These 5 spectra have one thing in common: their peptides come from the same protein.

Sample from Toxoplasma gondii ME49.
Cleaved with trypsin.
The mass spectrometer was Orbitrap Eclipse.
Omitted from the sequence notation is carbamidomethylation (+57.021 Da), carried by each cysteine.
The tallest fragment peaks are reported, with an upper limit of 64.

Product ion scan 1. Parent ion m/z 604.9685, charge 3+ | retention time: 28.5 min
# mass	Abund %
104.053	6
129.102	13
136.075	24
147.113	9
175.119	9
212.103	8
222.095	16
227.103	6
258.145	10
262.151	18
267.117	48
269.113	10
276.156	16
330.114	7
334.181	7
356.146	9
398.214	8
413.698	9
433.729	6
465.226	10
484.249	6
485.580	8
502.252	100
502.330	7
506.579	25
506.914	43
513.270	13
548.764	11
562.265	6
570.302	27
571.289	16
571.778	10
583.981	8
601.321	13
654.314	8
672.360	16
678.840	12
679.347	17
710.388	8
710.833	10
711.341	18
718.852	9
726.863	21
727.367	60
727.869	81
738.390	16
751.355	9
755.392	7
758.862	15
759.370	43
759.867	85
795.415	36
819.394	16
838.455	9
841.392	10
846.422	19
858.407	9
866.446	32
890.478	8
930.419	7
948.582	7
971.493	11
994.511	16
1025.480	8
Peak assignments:
* 147.113 = y1
* 276.156 = y2
* 502.252 = y4
* 601.321 = y5
* 672.360 = y6
* 819.394 = y7
* 570.302 = b5
* 334.181 = b6^2
* 738.390 = b7
* 795.415 = b8
* 398.214 = b8^2
* 866.446 = b9
* 433.729 = b9^2
* 994.511 = b10
* 129.102 = y1-18
* 258.145 = y2-18
* 755.392 = y7-64
* 930.419 = y8-17
* 465.226 = y8-18^2
* 562.265 = b11-18^2
* 838.455 = a9
* 356.146 = int PEE
* 104.053 = immonium M
Putative peptide: NRLEGPAGAQM(ox)AVPEEK 0.99

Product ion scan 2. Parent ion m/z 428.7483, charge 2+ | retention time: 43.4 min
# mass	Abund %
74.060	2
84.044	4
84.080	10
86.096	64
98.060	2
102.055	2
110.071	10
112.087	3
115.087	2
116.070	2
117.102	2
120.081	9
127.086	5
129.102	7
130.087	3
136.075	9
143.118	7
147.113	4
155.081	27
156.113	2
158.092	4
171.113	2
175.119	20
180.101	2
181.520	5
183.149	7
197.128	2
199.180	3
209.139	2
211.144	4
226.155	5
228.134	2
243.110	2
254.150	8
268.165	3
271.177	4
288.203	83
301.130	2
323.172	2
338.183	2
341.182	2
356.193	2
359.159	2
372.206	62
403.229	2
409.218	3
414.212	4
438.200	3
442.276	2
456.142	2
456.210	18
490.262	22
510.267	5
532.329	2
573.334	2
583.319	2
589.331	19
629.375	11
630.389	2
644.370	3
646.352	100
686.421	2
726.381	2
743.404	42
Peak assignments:
* 175.119 = y1
* 288.203 = y2
* 403.229 = y3
* 490.262 = y4
* 589.331 = y5
* 646.352 = y6
* 743.404 = y7
* 372.206 = y7^2
* 211.144 = b2
* 268.165 = b3
* 158.092 = y1-17
* 271.177 = y2-17
* 726.381 = y7-17
* 183.149 = a2
* 127.086 = int PG-28
* 155.081 = int PG
* 254.150 = int PGV
* 341.182 = int PGVS
* 359.159 = int GVSD
* 456.210 = int PGVSD
* 86.096 = immonium L/I
* 112.087 = immonium R-17
Putative peptide: IPGVSDLR 0.99

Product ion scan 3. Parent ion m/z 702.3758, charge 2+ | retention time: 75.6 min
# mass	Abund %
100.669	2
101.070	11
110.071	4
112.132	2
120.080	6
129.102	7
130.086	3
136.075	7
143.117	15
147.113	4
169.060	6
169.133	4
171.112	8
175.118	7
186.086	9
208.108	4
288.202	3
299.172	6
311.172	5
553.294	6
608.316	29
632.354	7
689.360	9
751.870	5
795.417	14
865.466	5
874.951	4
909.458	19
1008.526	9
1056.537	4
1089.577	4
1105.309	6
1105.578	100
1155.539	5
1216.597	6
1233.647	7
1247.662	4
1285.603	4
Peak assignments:
* 175.118 = y1
* 288.202 = y2
* 632.354 = y5
* 795.417 = y6
* 909.458 = y7
* 1008.526 = y8
* 1105.578 = y9
* 553.294 = y9^2
* 1233.647 = y10
* 171.112 = b2
* 299.172 = b3
* 1216.597 = y10-17
* 608.316 = y10-18^2
* 143.117 = a2
* 311.172 = int PVN
* 101.070 = immonium Q
* 136.075 = immonium Y
Putative peptide: AVQPVNYTGWLR 0.99

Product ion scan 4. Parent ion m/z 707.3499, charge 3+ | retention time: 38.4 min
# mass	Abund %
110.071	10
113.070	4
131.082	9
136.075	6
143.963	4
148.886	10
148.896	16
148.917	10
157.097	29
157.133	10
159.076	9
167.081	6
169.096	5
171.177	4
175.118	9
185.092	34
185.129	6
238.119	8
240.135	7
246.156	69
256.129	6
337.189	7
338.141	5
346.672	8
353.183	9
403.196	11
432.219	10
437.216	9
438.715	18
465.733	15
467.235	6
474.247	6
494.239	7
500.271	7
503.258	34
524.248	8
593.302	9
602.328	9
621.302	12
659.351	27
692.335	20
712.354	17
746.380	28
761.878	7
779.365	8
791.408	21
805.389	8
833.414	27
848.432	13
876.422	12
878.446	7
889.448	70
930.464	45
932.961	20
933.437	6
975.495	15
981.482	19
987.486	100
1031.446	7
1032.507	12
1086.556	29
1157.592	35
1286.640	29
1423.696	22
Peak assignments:
* 175.118 = y1
* 246.156 = y2
* 432.219 = y4
* 503.258 = y5
* 602.328 = y6
* 659.351 = y7
* 746.380 = y8
* 833.414 = y9
* 930.464 = y10
* 465.733 = y10^2
* 987.486 = y11
* 494.239 = y11^2
* 1086.556 = y12
* 1157.592 = y13
* 1286.640 = y14
* 1423.696 = y15
* 712.354 = y15^2
* 761.878 = y16^2
* 805.389 = y17^2
* 889.448 = y19^2
* 932.961 = y20^2
* 981.482 = y21^2
* 159.076 = b2
* 256.129 = b3
* 238.119 = b3-18
* 131.082 = a2
* 157.097 = int VG
* 167.081 = int SP-18
* 169.096 = int PA
* 185.092 = int SP
* 353.183 = int PSPA
* 437.216 = int VHEA
* 621.302 = int PASVHE
* 110.071 = immonium H
Putative peptide: ASPSPASVHEAVGPSSGVAADAR 0.99

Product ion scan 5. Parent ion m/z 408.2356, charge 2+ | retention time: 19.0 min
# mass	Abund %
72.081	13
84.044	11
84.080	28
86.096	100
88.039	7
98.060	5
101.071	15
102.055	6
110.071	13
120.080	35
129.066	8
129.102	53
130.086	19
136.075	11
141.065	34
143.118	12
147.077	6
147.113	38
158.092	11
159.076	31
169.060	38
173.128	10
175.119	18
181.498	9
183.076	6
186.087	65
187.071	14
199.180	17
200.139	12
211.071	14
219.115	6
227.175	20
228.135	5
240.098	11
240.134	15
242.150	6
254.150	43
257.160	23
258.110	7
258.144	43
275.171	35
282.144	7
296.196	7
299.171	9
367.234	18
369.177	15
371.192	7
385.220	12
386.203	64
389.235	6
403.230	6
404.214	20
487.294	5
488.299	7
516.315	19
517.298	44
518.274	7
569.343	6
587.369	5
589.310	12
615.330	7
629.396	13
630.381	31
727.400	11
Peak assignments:
* 147.113 = y1
* 275.171 = y2
* 404.214 = y3
* 517.298 = y4
* 630.381 = y5
* 186.087 = b2
* 299.171 = b3
* 129.102 = y1-18
* 130.086 = y1-17
* 257.160 = y2-18
* 258.144 = y2-17
* 386.203 = y3-18
* 727.400 = y6-17
* 169.060 = b2-17
* 282.144 = b3-17
* 158.092 = a2
* 199.180 = int LL-28
* 200.139 = int NL-28
* 227.175 = int LL
* 228.135 = int NL
* 240.098 = int EQ-18
* 258.110 = int EQ
* 371.192 = int LEQ
* 84.044 = immonium E-18
* 84.080 = immonium K-17
* 86.096 = immonium L/I
* 101.071 = immonium Q
* 102.055 = immonium E
Putative peptide: ANLLEQK 0.99

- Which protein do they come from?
  Pyridine nucleotide-disulfide oxidoreductase domain-containing protein (TGME49_261030, S8F4E0).

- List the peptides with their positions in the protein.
  IPGVSDLR (353-360), NRLEGPAGAQMAVPEEK (553-569), ANLLEQK (570-576), ASPSPASVHEAVGPSSGVAADAR (742-764), AVQPVNYTGWLR (808-819).

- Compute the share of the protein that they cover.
  In residues: 67 of 859, or 8%.